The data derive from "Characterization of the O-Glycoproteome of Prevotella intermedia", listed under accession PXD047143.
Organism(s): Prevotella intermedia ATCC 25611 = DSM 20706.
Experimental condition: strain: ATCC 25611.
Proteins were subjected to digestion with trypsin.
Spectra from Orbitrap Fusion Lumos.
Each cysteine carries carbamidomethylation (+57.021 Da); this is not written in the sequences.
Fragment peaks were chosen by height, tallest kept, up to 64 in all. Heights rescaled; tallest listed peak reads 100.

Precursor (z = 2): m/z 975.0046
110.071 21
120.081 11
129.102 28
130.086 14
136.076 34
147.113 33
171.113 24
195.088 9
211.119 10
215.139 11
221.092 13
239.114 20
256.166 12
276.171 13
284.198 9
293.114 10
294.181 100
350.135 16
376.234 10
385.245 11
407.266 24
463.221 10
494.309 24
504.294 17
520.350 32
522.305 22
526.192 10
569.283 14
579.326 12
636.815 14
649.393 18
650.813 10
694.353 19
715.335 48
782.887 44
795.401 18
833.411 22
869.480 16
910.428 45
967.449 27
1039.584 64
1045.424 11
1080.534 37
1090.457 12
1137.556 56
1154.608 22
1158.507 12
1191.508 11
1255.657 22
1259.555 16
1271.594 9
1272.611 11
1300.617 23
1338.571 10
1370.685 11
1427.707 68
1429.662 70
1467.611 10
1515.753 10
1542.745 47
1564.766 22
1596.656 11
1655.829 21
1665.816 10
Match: VAITHGDTN(+0.98)GIGYELIFK [99%]
Modifications: deamidation on N9; Elemental formula: C89H137N21O28; Intensity explained: 88%; Bonds covered: 16 of 17; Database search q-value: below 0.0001; Precursor neutral mass: 1947.995 Da; Residues the ladder does not order: V1-A2
Explained peaks: y2 at 294.181; b14 at 1429.662; y13 at 1427.707; y9 at 1039.584; b12 at 1137.556; b14^2 at 715.335; b15 at 1542.745; b9 at 910.428; y14^2 at 782.887; b11 at 1080.534; Y immonium at 136.076; y1 at 147.113; y4 at 520.350; y1-H2O at 129.102; b10 at 967.449; b2 at 171.113; y3 at 407.266; a5 at 494.309; b13 at 1300.617; y14 at 1564.766; b5 at 522.305; y10 at 1154.608; y11 at 1255.657; y15^2 at 833.411; b16 at 1655.829; H immonium at 110.071; internal-TH at 239.114; b7 at 694.353; b8 at 795.401; y5 at 649.393; b5-H2O at 504.294; y7 at 869.480; internal-GYE at 350.135; b12^2 at 569.283; y1-NH3 at 130.086; y2-H2O at 276.171; internal-GY at 221.092; b6 at 579.326; b4 at 385.245; F immonium at 120.081; y12 at 1370.685; internal-IT at 215.139; internal-IGYE at 463.221; b13^2 at 650.813; y15 at 1665.816; internal-TH-CO at 211.119; internal-YE at 293.114; b3 at 284.198; internal-HG at 195.088